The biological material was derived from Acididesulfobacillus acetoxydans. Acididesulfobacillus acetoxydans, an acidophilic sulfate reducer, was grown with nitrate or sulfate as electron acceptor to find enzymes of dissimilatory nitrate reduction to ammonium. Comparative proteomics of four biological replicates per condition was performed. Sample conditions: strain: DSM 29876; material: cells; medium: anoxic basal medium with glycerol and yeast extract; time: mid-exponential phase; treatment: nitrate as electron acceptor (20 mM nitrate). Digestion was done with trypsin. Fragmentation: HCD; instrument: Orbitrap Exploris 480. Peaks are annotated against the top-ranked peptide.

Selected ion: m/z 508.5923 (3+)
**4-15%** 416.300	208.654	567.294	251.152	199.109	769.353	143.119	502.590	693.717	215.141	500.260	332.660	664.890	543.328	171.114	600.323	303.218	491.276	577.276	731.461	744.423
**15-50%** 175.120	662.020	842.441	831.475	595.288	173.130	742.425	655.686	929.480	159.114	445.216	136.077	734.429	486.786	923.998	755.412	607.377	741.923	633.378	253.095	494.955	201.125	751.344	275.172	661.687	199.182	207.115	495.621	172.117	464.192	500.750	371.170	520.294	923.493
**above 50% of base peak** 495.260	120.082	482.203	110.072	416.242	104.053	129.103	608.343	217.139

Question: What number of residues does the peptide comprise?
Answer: The peptide has 14 residues.

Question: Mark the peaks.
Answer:
m/z 495.26: y5
m/z 120.08: Imm-F
m/z 482.20: b4
m/z 110.07: Imm-H
m/z 129.10: y1-18
m/z 608.34: y6
m/z 842.44: y8
m/z 595.29: b5
m/z 929.48: y9
m/z 136.08: Imm-Y
m/z 755.41: y7
m/z 253.10: b2
m/z 201.13: y2-17
m/z 751.34: b7-18
m/z 275.17: y3
m/z 464.19: b4-18
m/z 567.29: a5
m/z 769.35: b7
m/z 143.12: LG-28 internal
m/z 502.59: precursor-18^3
m/z 332.66: b6-18^2
m/z 171.11: LG internal
m/z 577.28: b5-18

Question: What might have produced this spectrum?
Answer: HDTQLSSFLGYGAK - high, 99%